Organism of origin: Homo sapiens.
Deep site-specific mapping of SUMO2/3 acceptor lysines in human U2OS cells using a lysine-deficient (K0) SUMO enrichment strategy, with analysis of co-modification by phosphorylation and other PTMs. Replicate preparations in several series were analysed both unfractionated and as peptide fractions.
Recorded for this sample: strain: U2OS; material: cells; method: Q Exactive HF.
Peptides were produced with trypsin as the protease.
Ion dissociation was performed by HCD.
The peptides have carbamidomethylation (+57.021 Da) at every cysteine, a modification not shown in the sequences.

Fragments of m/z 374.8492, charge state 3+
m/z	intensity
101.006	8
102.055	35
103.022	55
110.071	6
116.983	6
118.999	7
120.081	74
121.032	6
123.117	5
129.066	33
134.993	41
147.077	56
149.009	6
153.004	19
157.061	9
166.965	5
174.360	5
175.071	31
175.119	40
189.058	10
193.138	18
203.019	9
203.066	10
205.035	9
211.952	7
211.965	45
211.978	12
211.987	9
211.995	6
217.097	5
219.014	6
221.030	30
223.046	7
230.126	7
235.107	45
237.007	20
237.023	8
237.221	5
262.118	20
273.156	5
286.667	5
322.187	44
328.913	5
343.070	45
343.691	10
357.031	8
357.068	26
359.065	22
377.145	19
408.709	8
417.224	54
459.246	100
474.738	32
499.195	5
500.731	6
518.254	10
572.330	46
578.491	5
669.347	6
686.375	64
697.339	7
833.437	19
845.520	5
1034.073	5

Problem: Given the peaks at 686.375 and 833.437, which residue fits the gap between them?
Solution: That is a gap of 147.062, so it matches phenylalanine (F) (residue mass 147.068).

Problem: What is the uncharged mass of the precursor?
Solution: 1121.526 Da, which is the difference m/z − 1.00728 multiplied by 3.

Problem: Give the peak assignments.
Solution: y1 +R (175.119), y2 +F (322.187), y3 +H (459.246), y3^2 (230.126), y4 +I (572.330), y4^2 (286.667), y5 +N (686.375), y5^2 (343.691), y6 +F (833.437), y6^2 (417.224), y7^2 +D (474.738), y8^2 +S (518.254), b2 +SS (175.071), y5-NH3 (669.347), y6-NH3^2 (408.709), b2-H2O (157.061), a2 (147.077), internal-SD (203.066), internal-FN (262.118), internal-DFN (377.145), imm(H) (110.071), imm(F) (120.081)

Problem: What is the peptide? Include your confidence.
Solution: SSDFNIHFR
How sure: 99%

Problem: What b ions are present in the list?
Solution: b2.

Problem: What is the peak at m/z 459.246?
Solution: Peak at m/z 459.246, assigned y3: the last 3 residues (HFR), charge 1+.

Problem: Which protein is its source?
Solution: Zinc finger protein 45 (ZNF45, Q02386), residues 428 to 436.